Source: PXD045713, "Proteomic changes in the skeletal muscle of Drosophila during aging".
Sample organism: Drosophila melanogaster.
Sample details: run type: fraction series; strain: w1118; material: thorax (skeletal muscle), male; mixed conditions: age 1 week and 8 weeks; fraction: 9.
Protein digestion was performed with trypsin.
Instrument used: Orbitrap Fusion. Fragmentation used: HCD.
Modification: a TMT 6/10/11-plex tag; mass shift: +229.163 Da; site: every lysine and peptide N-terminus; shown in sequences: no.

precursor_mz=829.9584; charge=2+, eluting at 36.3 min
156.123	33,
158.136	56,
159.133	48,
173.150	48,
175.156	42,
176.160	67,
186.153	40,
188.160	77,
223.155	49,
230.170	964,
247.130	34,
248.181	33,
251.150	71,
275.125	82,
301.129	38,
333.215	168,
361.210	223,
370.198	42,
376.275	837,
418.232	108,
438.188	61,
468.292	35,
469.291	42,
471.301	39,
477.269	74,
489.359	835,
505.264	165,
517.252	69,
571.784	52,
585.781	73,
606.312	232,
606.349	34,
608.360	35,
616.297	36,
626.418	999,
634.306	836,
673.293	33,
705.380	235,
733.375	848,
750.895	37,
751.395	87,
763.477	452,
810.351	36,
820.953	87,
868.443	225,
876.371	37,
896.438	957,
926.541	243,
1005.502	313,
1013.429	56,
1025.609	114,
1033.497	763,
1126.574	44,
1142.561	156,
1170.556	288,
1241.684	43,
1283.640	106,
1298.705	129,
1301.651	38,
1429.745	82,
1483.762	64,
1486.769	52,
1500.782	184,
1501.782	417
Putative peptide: MGSEVYHHLK
ID confidence: 99%
Precursor error: +0.4 ppm
Bonds covered: 9 of 9
Species: Drosophila melanogaster
Annotated peaks:
223.155 → int(HL-CO)
230.170 → intact tag
247.130 → int(HH-CO)
251.150 → int(HL)
275.125 → int(HH)
301.129 → int(YH)
333.215 → a(1)
361.210 → b(1)
376.275 → y(1)
418.232 → b(2)
438.188 → int(YHH)
477.269 → a(3)
489.359 → y(2)
505.264 → b(3)
517.252 → b(7)^2
585.781 → b(8)^2
606.312 → a(4)
616.297 → b(4)-H2O
626.418 → y(3)
634.306 → b(4)
705.380 → a(5)
733.375 → b(5)
763.477 → y(4)
820.953 → precursor-H2O^2
868.443 → a(6)
896.438 → b(6)
926.541 → y(5)
1005.502 → a(7)
1025.609 → y(6)
1033.497 → b(7)
1142.561 → a(8)
1170.556 → b(8)
1241.684 → y(8)
1283.640 → b(9)
1298.705 → y(9)